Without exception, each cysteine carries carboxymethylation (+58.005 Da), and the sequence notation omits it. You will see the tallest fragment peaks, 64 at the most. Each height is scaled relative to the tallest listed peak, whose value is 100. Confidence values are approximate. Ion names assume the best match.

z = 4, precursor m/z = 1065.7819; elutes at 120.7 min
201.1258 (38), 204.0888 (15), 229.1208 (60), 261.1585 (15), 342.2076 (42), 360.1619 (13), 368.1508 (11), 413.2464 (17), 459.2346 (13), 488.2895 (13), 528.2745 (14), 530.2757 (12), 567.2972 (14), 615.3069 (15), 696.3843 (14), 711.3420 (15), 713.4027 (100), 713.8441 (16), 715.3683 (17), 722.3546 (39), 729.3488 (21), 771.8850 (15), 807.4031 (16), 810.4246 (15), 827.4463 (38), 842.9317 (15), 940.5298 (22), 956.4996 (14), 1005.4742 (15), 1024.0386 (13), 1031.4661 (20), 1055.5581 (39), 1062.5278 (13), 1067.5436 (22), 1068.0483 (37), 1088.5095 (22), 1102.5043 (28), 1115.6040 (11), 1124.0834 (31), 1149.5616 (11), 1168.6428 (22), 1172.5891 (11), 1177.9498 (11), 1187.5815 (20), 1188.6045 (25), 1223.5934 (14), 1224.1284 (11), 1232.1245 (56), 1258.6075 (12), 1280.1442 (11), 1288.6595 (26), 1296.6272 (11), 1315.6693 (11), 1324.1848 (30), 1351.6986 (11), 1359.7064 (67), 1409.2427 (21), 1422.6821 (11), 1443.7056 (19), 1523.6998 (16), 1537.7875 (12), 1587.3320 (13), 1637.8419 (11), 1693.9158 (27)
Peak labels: y2 261.1585; y4 488.2895; y6 713.4027; y7 827.4463; y8 940.5298; y9 1055.5581; y10 1168.6428; y15 1693.9158; y18(2+) 1024.0386; y19(2+) 1067.5436; y20(2+) 1124.0834; y21(2+) 1188.6045; y22(2+) 1232.1245; y23(2+) 1288.6595; y24(2+) 1324.1848; y25(2+) 1359.7064; y26(2+) 1409.2427; y33(3+) 1177.9498; b2 229.1208; b3 342.2076; b4 413.2464; b5 528.2745; b6 615.3069; b7 729.3488; b10 1088.5095; b11 1187.5815; b12 1258.6075; b14 1443.7056; y6-NH3 696.3843; y7-NH3 810.4246; y22-NH3(2+) 1223.5934; y23-NH3(2+) 1280.1442; y24-NH3(2+) 1315.6693; b7-H2O 711.3420; a2 201.1258; internal PM(diox)V 360.1619; internal PM(diox)VV 459.2346; internal PQNIN 567.2972; y19(2+) M+1 1068.0483
Sequence: DLIADSNPM(diox)VVANAVAALSEISESHPNSNLLDLNPQNINK (prob. 0.85)
Molecular formula: C180H295N51O66S; Theoretical neutral mass: 4259.1016 Da; Precursor error: -0.7 ppm; Intensity explained: 73%; Backbone bonds with an ion: 26 of 39; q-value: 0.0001; Protein's organism: Sus scrofa; Observed mass: 4259.098 Da

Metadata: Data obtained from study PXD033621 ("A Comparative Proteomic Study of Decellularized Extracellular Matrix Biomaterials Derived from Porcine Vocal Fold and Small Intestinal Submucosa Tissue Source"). Biological source: Sus scrofa. Conditions of this sample: material: small intestinal submucosa; treatment: decellularized (commercial). Digestion of the proteins employed trypsin. Recorded on Orbitrap Fusion.